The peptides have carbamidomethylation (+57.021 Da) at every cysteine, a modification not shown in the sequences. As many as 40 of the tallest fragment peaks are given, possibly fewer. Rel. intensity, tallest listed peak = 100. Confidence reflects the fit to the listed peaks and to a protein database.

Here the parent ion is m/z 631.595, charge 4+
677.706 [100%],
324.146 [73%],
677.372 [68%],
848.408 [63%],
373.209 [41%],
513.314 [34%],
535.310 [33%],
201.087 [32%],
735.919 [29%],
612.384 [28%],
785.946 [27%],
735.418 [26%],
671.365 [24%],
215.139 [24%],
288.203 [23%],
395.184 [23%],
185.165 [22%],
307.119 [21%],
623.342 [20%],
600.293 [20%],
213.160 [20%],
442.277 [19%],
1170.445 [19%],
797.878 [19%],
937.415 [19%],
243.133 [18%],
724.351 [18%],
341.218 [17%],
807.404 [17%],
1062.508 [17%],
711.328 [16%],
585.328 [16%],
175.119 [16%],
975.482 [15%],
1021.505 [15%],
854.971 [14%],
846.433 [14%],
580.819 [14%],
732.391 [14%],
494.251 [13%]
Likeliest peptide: WHAVPPQHTLGMVPGSSISLRPR (fairly high, 90%)
Mods: none; Monoisotopic mass: 2522.3329 Da; Matched intensity: 38%; Protein's organism: Mus musculus; Precursor neutral mass: 2522.351 Da; Order not shown by the fragments: W1-H2, P5-H8, L10-V13, P14-P22
Peak annotations: y19(3+) M+1 at 677.706, b2 at 324.146, y19(3+) at 677.372, y10(2+) at 535.310, y14(2+) M+1 at 735.919, y15(2+) at 785.946, y14(2+) at 735.418, b3 at 395.184, y1 at 175.119, b4 at 494.251

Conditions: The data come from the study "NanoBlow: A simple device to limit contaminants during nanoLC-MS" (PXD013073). Sample source (organism): Mus musculus. Sample details: material: brain tryptic digest; dose: 100 ng peptide injected. Enzymatic digestion was performed using trypsin. How were the spectra acquired? On Q Exactive, using HCD.